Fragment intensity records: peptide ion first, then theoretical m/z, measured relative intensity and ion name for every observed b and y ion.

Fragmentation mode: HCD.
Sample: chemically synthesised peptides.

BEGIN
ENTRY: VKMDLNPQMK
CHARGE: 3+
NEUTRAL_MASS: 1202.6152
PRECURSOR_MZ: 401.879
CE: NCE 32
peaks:
- 976.459 (I=1.6) <y(8)>
- 845.419 (I=3.9) <y(7)>
- 730.392 (I=2.6) <y(6)>
- 701.365 (I=2.5) <b(6)>
- 617.308 (I=6.5) <y(5)>
- 587.322 (I=10.1) <b(5)>
- 503.265 (I=100.0) <y(4)>
- 474.238 (I=36.5) <b(4)>
- 406.212 (I=11.0) <y(3)>
- 359.211 (I=7.3) <b(3)>
- 309.157 (I=1.4) <y(5)^2>
- 278.153 (I=34.4) <y(2)>
- 252.136 (I=38.1) <y(4)^2>
- 237.623 (I=9.0) <b(4)^2>
- 228.171 (I=13.1) <b(2)>
- 147.113 (I=21.8) <y(1)>
END

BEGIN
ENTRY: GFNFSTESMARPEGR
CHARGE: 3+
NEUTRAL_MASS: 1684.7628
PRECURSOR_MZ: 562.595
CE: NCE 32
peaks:
- 816.414 (I=0.6) <y(7)>
- 741.344 (I=68.5) <y(13)^2>
- 684.322 (I=57.7) <y(12)^2>
- 663.301 (I=0.2) <b(12)^2>
- 654.288 (I=0.4) <b(6)>
- 614.337 (I=0.2) <y(5)>
- 610.788 (I=100.0) <y(11)^2>
- 567.272 (I=35.7) <y(10)^2>
- 516.748 (I=10.3) <y(9)^2>
- 466.208 (I=1.7) <b(4)>
- 458.236 (I=6.8) <y(4)>
- 452.227 (I=13.4) <y(8)^2>
- 408.711 (I=1.9) <y(7)^2>
- 343.191 (I=1.0) <y(6)^2>
- 319.140 (I=9.6) <b(3)>
- 307.672 (I=0.6) <y(5)^2>
- 232.140 (I=12.1) <y(2)>
- 205.097 (I=13.1) <b(2)>
- 175.119 (I=2.4) <y(1)>
END

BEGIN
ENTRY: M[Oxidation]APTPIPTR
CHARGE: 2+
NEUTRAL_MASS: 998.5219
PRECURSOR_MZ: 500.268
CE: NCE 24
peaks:
- 852.494 (I=3.2) <y(8)>
- 825.417 (I=0.2) <b(8)>
- 781.457 (I=100.0) <y(7)>
- 724.370 (I=0.1) <b(7)>
- 684.404 (I=5.1) <y(6)>
- 627.317 (I=5.0) <b(6)>
- 583.356 (I=41.3) <y(5)>
- 514.233 (I=0.3) <b(5)>
- 486.303 (I=1.0) <y(4)>
- 426.751 (I=1.4) <y(8)^2>
- 417.180 (I=7.9) <b(4)>
- 391.232 (I=79.0) <y(7)^2>
- 373.219 (I=17.1) <y(3)>
- 342.706 (I=1.2) <y(6)^2>
- 316.133 (I=2.2) <b(3)>
- 292.182 (I=10.1) <y(5)^2>
- 276.167 (I=0.4) <y(2)>
- 219.080 (I=56.6) <b(2)>
- 175.119 (I=0.9) <y(1)>
END

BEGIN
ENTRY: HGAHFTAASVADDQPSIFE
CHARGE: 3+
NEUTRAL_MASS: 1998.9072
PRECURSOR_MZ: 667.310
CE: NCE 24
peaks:
- 1408.624 (I=8.6) <b(14)>
- 1280.565 (I=5.6) <b(13)>
- 1165.538 (I=2.8) <b(12)>
- 1050.512 (I=4.4) <b(11)>
- 1021.447 (I=2.5) <y(9)>
- 979.474 (I=7.8) <b(10)>
- 926.934 (I=7.5) <b(18)^2>
- 880.406 (I=4.3) <b(9)>
- 853.400 (I=22.2) <b(17)^2>
- 835.383 (I=2.7) <y(7)>
- 796.858 (I=25.8) <b(16)^2>
- 793.374 (I=5.7) <b(8)>
- 753.342 (I=8.6) <b(15)^2>
- 722.337 (I=4.4) <b(7)>
- 704.816 (I=100.0) <b(14)^2>
- 651.300 (I=1.5) <b(6)>
- 640.786 (I=19.8) <b(13)^2>
- 592.298 (I=23.6) <y(5)>
- 583.273 (I=11.0) <b(12)^2>
- 525.759 (I=14.1) <b(11)^2>
- 490.241 (I=4.5) <b(10)^2>
- 440.707 (I=10.2) <b(9)^2>
- 408.213 (I=4.6) <y(3)>
- 403.184 (I=2.6) <b(4)>
- 397.191 (I=5.9) <b(8)^2>
- 361.672 (I=2.9) <b(7)^2>
- 295.129 (I=98.6) <y(2)>
- 148.060 (I=21.5) <y(1)>
END

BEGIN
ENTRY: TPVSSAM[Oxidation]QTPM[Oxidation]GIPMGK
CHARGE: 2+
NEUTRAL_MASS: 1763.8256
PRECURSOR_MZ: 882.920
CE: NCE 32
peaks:
- 1333.613 (I=6.8) <b(13)>
- 1222.563 (I=5.2) <y(11)>
- 846.421 (I=14.5) <y(8)>
- 818.371 (I=7.3) <b(8)>
- 432.228 (I=100.0) <y(4)>
- 335.175 (I=5.1) <y(3)>
- 298.176 (I=5.3) <b(3)>
- 204.134 (I=19.8) <y(2)>
- 199.108 (I=7.4) <b(2)>
- 147.113 (I=6.3) <y(1)>
END

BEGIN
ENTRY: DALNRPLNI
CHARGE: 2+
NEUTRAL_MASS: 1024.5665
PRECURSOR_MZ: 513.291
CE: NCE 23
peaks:
- 894.479 (I=32.2) <b(8)>
- 839.510 (I=45.4) <y(7)>
- 780.436 (I=40.9) <b(7)>
- 726.426 (I=100.0) <y(6)>
- 667.352 (I=1.6) <b(6)>
- 612.383 (I=23.1) <y(5)>
- 570.299 (I=42.4) <b(5)>
- 456.282 (I=39.6) <y(4)>
- 455.777 (I=5.8) <y(8)^2>
- 447.743 (I=47.2) <b(8)^2>
- 420.259 (I=49.0) <y(7)^2>
- 414.198 (I=5.7) <b(4)>
- 390.722 (I=4.4) <b(7)^2>
- 363.716 (I=0.3) <y(6)^2>
- 359.229 (I=1.9) <y(3)>
- 334.180 (I=1.3) <b(6)^2>
- 300.155 (I=30.1) <b(3)>
- 285.653 (I=0.5) <b(5)^2>
- 246.145 (I=38.1) <y(2)>
- 187.071 (I=59.9) <b(2)>
- 132.102 (I=21.1) <y(1)>
END